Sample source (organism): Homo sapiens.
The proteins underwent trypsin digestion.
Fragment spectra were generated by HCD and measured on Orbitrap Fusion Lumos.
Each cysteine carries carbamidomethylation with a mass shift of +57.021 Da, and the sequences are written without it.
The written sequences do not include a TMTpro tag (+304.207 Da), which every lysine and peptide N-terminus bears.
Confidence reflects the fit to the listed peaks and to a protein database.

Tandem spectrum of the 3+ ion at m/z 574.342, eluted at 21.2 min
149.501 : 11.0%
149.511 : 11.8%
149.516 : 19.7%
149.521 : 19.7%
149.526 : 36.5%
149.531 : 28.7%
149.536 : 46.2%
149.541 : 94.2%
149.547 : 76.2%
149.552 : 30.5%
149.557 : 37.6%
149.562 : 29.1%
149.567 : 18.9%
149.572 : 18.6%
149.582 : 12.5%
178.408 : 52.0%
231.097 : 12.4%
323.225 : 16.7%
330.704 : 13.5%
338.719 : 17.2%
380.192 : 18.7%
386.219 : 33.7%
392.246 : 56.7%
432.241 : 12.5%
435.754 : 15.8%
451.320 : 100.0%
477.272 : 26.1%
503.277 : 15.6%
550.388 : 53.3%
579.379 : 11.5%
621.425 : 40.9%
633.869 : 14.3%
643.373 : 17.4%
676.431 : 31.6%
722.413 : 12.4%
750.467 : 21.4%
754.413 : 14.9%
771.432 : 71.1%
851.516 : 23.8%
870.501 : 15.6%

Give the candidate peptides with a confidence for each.
SPPGQVTEAVK (0.99)

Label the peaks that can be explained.
mz,ion
451.320,y1
771.432,b5
392.246,b1
550.388,y2
621.425,y3
851.516,y5
750.467,y4
380.192,internal PPGQ
643.373,b4
870.501,b6